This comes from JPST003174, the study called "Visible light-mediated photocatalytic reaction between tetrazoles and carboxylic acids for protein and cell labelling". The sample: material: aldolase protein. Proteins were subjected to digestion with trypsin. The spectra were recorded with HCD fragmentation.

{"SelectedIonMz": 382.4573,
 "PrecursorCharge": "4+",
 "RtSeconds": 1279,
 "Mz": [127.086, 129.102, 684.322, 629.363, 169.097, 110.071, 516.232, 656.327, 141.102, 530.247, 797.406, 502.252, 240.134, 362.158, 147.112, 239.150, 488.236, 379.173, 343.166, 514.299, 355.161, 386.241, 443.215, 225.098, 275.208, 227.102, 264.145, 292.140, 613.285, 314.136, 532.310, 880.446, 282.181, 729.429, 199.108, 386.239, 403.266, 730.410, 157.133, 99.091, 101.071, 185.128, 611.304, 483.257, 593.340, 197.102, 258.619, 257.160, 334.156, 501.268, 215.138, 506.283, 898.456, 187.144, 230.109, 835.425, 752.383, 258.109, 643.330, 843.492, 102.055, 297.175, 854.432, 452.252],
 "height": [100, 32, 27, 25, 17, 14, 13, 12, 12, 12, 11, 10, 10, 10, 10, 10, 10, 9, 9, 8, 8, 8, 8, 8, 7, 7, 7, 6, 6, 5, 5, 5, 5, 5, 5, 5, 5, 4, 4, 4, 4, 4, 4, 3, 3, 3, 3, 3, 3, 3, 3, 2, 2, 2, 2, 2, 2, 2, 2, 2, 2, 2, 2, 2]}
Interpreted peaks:
101.071  imm(Q)
102.055  imm(E)
110.071  imm(H)
127.086  a(1)
129.102  y(1)-H2O
141.102  PA-CO internal
147.112  y(1)
157.133  AL-CO internal
169.097  PA internal
185.128  AL internal
187.144  LT-CO internal
197.102  HS-CO internal
199.108  TP internal
215.138  LT internal
225.098  HS internal
227.102  PE internal
257.160  QK internal
258.109  EQ internal
258.619  b(4)^2+
264.145  a(2)
275.208  y(2)
282.181  PAL internal
292.140  b(2)
355.161  PEQ internal
362.158  HSH internal
379.173  b(3)
386.239  y(3)-NH3
403.266  y(3)
483.257  PEQK internal
488.236  a(4)
514.299  y(4)-H2O
516.232  b(4)
532.310  y(4)
613.285  b(5)
629.363  y(5)
656.327  a(6)
684.322  b(6)
730.410  y(6)
797.406  b(7)
843.492  y(7)
880.446  b(8)-H2O
898.456  b(8)
Possible sequences:
1. [Carbamidomethyl]-PHSHPALTPEQKK, 0.50
2. PH[Carbamidomethyl]SHPALTPEQKK, 0.20
3. none of these, 0.30
Measured neutral mass: 1525.800 Da